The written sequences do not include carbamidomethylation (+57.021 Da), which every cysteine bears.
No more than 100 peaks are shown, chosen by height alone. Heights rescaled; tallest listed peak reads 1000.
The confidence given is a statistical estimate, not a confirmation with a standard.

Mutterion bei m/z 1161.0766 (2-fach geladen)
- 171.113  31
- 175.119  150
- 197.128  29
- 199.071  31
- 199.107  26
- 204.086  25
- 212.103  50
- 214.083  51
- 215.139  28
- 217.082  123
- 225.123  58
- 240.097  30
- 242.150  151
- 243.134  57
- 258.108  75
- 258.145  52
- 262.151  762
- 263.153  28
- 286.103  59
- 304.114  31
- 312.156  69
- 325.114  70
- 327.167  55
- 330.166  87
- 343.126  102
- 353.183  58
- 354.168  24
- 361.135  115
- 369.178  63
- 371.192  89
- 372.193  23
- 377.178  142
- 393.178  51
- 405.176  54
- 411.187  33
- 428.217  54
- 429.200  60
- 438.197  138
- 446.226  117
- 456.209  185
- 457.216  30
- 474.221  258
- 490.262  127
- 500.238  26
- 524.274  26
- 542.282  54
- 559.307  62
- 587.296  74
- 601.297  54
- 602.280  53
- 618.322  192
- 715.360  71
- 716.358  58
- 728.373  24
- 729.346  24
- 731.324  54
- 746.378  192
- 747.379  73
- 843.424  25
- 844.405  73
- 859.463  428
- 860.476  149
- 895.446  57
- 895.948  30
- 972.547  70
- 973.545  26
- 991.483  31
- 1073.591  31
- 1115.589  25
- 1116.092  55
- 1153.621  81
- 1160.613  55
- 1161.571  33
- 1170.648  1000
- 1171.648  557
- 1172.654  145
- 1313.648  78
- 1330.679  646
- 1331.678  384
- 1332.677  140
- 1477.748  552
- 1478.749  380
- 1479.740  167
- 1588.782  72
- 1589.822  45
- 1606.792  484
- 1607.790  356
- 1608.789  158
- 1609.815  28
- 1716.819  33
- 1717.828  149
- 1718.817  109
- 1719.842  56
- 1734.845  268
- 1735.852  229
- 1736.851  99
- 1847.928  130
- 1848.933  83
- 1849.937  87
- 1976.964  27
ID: IGSSELQEFCPTILQQLDSR (confidence 0.99)
Calculated monoisotopic mass: 2320.1369 Da
Share of listed intensity explained: 87%
Backbone bonds with an ion: 18 of 19
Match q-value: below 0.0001
Source protein: Metal cation symporter ZIP14 (SLC39A14, Q15043)
Location: 109-128
Matched peaks:
  175.12 y1
  262.15 y2
  377.18 y3
  490.26 y4
  618.32 y5
  746.38 y6
  859.46 y7
  972.55 y8
  1073.59 y9
  1170.65 y10
  1330.68 y11
  1477.75 y12
  1606.79 y13
  1734.85 y14
  1847.93 y15
  1976.96 y16
  171.11 b2
  258.15 b3
  474.22 b5
  715.36 b7
  844.41 b8
  601.30 y5-NH3
  728.37 y6-H2O
  729.35 y6-NH3
  1153.62 y10-NH3
  1313.65 y11-NH3
  1588.78 y13-H2O
  1717.83 y14-NH3
  327.17 b4-H2O
  456.21 b5-H2O
  446.23 a5
  197.13 internal-TI-H2O
  199.07 internal-SE-H2O
  199.11 internal-PT
  215.14 internal-TI
  217.08 internal-SE
  225.12 internal-EL-H2O
  240.10 internal-QE-H2O
  242.15 internal-LQ
  243.13 internal-EL
  258.11 internal-QE
  286.10 internal-SSE-H2O
  304.11 internal-SSE
  312.16 internal-SEL-H2O
  330.17 internal-SEL
  353.18 internal-ELQ-H2O
  361.14 internal-GSSE
  371.19 internal-ELQ
  405.18 internal-QEF
  500.24 internal-ELQE
  263.15 y2+i
  372.19 internal-ELQ+i
  457.22 b5-H2O+i
  716.36 b7+i
  747.38 y6+i
  973.55 y8+i
  1171.65 y10+i
  1172.65 y10+2i
  1331.68 y11+i
  1332.68 y11+2i
  1478.75 y12+i
  1479.74 y12+2i
  1607.79 y13+i
  1608.79 y13+2i
  1718.82 y14-NH3+i
  1735.85 y14+i
  1736.85 y14+2i
  1848.93 y15+i
  1849.94 y15+2i

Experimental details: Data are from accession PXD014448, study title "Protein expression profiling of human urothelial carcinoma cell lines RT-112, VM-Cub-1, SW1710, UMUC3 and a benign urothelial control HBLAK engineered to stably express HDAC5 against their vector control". The sample analysed here came from Homo sapiens. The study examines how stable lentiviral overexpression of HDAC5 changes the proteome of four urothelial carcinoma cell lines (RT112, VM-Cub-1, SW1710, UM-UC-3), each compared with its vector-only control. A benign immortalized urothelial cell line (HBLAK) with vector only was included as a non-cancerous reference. Cells lysed in urea/thiourea/CHAPS buffer, proteins stacked in acrylamide gel, in-gel trypsin digestion; label-free LC-MS on Ultimate 3000 RSLC with 2 h gradient and Q Exactive Plus, data-dependent top10; MaxQuant LFQ. Experimental condition: strain: UM-UC-3; material: cultured cells; genotype: HDAC5 overexpression (lentiviral); health: urothelial carcinoma; medium: DMEM GlutaMAX with 10% fetal calf serum. Proteins were subjected to digestion with trypsin. Fragmentation mode: HCD.